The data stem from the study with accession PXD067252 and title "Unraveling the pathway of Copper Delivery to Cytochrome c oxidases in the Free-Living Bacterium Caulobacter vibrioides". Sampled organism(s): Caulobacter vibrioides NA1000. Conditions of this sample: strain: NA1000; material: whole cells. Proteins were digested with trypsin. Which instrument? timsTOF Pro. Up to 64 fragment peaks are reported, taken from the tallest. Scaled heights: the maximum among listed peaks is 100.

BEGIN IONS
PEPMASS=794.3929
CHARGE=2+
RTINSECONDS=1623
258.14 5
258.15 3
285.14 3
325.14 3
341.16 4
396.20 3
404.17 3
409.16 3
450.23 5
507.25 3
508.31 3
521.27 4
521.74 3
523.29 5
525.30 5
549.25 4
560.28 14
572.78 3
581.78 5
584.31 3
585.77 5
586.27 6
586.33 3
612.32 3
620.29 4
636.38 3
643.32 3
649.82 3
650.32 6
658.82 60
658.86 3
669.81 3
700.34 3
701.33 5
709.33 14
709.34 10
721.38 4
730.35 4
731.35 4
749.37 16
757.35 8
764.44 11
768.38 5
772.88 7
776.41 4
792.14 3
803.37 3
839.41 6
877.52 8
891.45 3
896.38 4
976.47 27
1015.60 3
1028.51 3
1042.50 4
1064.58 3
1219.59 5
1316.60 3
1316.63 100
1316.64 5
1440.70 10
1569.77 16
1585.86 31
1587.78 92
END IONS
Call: GLTPGWHAAHFHEK [high]
PTMs: none
Chemical formula: C74H102N22O18
Calculated mass: 1586.7742 Da
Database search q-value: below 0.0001
Observed mass: 1586.771 Da
Residues the ladder does not order: G1-L2, F11-K14
What each peak is:
mz,ion
1316.63,y11
1587.78,p
658.82,y11^2
976.47,y8
749.37,b7
560.28,y4
709.34,y12^2
650.32,y11-NH3^2
839.41,y7
1219.59,y10
581.78,y9^2
768.38,y6
549.25,PGWHA internal
620.29,PGWHAA internal
721.38,a7
891.45,b9
700.34,y12-H2O^2
649.82,y11-H2O^2
612.32,b6
584.31,a6
572.78,y9-H2O^2
258.15,y2-H2O
396.20,y3-NH3
1028.51,b10